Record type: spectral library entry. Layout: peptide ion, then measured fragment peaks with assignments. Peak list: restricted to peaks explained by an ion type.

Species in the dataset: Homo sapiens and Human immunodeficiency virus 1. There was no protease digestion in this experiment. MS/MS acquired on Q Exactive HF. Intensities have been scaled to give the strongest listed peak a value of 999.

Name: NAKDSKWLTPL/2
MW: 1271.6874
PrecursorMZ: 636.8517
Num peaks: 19
158.092 74 a2
186.087 29 b2
199.108 23 internal TP
200.139 20 internal AK
229.155 999 y2
297.155 22 b3-NH3
315.166 26 internal AKD
330.202 126 y3
429.209 39 b4
644.336 44 b6
844.492 24 y7
943.499 84 b8
959.518 59 y8
1016.551 59 a9
1026.535 117 b9-H2O
1027.526 75 b9-NH3
1044.546 380 b9
1087.614 73 y9
1272.693 282 precursor
Match confidence: 0.99

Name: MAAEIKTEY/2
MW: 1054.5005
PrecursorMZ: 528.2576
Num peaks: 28
74.060 155 imm(T)
84.045 230 imm(E-H2O)
84.081 999 imm(K-NH3)
86.097 733 imm(L/I)
102.055 95 imm(E)
104.053 925 imm(M)
115.087 152 internal AA-CO
136.076 355 imm(Y)
143.082 103 internal AA
173.092 84 internal AE-CO
175.090 960 a2
182.081 262 y1
201.087 178 internal AE
203.085 704 b2
231.098 98 internal TE
242.187 227 internal IK
272.124 145 internal AAE
274.122 261 b3
293.113 65 y2-H2O
314.171 87 internal AEI
359.193 95 internal KTE
385.208 70 internal AAEI
403.165 64 b4
540.267 269 y4
653.351 280 y5
782.394 87 y6
853.431 174 y7
924.468 71 y8
Match confidence: 0.99

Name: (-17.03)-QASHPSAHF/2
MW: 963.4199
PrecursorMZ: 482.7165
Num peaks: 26
70.065 166 imm(P)
84.045 43 a1
110.071 999 imm(H)
120.081 211 imm(F)
166.086 113 y1
197.103 89 internal SH-CO
209.103 32 internal AH
225.098 47 internal SH
285.135 32 y2-H2O
303.145 157 y2
374.182 28 y3
379.173 328 a4
389.157 62 b4-H2O
393.188 103 internal ASHP
407.167 240 b4
461.214 36 y4
558.267 283 y5
573.242 35 b6-H2O
591.252 34 b6
634.295 33 a7
644.279 77 b7-H2O
662.289 135 b7
695.326 60 y6
771.353 334 a8
799.348 133 b8
964.427 268 precursor
Match confidence: 0.99

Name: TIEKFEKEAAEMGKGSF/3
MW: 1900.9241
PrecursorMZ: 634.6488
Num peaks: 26
166.086 135 y1
186.124 72 internal GK
187.144 909 a2
215.139 213 b2
344.182 47 b3
438.235 48 y4
495.256 190 y5
626.297 239 y6
737.328 93 y7-H2O
748.387 71 b6
755.339 169 y7
826.375 193 y8
897.412 151 y9
987.512 64 b8-H2O
1005.526 90 b8
1026.453 65 y10
1076.560 66 b9
1154.550 76 y11
1276.644 53 b11
1283.592 42 y12
1430.661 195 y13
1558.755 213 y14
1669.788 272 y15-H2O
1687.797 551 y15
1736.845 80 b16
1901.930 999 precursor
Match confidence: 0.99